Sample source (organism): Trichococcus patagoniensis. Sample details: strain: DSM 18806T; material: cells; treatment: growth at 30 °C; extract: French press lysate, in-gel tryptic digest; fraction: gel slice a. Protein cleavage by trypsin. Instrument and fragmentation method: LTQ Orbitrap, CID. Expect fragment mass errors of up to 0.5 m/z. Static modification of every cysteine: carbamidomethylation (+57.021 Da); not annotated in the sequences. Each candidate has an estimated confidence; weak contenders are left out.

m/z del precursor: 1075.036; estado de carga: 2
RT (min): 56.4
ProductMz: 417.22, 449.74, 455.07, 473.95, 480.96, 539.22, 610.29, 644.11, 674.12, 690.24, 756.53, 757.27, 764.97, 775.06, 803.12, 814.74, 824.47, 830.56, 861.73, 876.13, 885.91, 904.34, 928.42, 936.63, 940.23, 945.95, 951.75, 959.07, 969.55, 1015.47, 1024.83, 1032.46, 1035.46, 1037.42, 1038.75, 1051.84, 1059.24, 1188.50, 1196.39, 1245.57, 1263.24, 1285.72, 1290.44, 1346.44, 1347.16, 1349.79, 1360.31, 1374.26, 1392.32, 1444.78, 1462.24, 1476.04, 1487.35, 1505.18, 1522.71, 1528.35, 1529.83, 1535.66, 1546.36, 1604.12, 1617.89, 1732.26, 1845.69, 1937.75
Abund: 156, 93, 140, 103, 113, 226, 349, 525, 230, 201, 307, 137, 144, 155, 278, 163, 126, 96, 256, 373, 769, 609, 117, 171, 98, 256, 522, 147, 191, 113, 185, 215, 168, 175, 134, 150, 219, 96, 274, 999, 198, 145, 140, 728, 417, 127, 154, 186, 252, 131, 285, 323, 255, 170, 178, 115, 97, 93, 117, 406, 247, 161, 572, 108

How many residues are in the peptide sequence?
It has 20 residues.

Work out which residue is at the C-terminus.
It is arginine (R).

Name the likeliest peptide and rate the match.
  AAEM(ox)IAAETPFDEIVGAIER | very high, 99%

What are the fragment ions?
  417.22 y3
  644.11 y6
  757.27 y7
  1245.57 y11
  1346.44 y12
  1546.36 y14
  674.12 b7
  803.12 b8
  904.34 b9
  1263.24 b12
  1392.32 b13
  1845.69 b18
  1374.26 b13-H2O
  1487.35 b14-H2O
  775.06 a8

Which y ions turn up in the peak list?
y3, y6, y7, y11, y12 and y14.